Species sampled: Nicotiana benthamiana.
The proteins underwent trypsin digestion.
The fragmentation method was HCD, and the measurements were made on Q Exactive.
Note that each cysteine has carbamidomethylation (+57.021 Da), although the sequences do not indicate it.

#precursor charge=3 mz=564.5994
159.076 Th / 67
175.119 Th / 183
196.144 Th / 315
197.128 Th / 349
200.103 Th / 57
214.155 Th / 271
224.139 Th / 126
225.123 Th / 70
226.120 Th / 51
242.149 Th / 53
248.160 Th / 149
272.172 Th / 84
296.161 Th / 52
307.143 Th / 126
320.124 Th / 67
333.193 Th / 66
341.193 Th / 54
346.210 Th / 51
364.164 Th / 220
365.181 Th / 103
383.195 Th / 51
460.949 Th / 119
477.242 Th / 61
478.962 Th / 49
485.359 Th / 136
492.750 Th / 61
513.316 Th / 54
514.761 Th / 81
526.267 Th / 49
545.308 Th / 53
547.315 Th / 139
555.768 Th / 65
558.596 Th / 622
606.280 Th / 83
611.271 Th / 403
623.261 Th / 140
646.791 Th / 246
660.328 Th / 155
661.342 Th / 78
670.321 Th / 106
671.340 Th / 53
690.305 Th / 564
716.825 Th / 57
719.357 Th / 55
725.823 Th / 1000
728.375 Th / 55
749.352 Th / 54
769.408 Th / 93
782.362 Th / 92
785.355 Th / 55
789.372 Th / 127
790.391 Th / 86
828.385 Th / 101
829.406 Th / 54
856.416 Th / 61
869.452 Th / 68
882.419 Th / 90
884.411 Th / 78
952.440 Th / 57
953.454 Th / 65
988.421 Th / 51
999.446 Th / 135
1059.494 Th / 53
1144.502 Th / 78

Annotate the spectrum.
y2 +CK: 307.143
y3 +G: 364.164
y5 +CV: 623.261
y10++: 611.271
y11++ +A: 646.791
y12++ +S: 690.305
y13++ +A: 725.823
y14++ +I: 782.362
b2 +QI: 242.149
b2-H2O: 224.139
b2-NH3: 225.123
b3-NH3: 296.161
b4-NH3: 383.195
b10-H2O++: 526.267
b11-H2O++: 606.280
a2: 214.155
precursor-H2O+++: 558.596
internal AS: 159.076

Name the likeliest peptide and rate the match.
1. QIASAPRTEDCVGCK: 99%

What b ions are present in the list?
b2.

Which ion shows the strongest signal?
You are looking at y13++ at m/z 725.823, which corresponds to the last 13 residues (ASAPRTEDCVGCK), charge 2+.

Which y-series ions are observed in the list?
y2, y3, y5, y10, y11, y12, y13 and y14.